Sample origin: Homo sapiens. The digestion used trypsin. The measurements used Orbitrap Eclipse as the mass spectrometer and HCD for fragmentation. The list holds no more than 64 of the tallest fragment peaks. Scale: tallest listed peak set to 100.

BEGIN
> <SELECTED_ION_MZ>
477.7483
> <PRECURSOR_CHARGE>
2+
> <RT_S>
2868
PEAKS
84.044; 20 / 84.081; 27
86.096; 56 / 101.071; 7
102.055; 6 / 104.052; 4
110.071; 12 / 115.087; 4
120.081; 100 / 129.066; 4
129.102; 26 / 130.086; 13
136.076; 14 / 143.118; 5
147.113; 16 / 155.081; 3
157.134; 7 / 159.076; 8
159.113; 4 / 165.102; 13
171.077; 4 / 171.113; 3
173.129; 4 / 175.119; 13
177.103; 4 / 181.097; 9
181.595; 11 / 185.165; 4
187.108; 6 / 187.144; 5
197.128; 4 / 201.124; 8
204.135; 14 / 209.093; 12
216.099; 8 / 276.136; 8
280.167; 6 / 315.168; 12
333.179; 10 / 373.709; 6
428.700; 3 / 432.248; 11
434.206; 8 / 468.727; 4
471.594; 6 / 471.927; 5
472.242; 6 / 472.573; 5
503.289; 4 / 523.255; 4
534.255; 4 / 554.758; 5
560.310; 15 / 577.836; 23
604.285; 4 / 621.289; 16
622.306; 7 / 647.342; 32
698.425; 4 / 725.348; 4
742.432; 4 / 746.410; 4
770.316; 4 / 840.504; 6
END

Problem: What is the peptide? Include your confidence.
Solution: [-17.0265]-QPVSGAVEGK
Certainty: secure, 99%

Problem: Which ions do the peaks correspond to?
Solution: 84.044 is a1, 84.081 is imm(K-NH3), 101.071 is imm(Q), 102.055 is imm(E), 129.102 is y1-H2O, 130.086 is y1-NH3, 147.113 is y1, 181.097 is a2, 187.108 is y2-NH3, 204.135 is y2, 209.093 is b2, 216.099 is internal SGA, 280.167 is a3, 315.168 is y3-H2O, 333.179 is y3, 373.709 is y8^2+, 432.248 is y4, 434.206 is b5-H2O, 503.289 is y5, 523.255 is b6, 560.310 is y6, 647.342 is y7, 746.410 is y8

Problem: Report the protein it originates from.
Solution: Caveolae-associated protein 2 (CAVIN2, O95810), residues 174 to 183.

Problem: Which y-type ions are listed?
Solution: y1, y2, y3, y4, y5, y6, y7 and y8.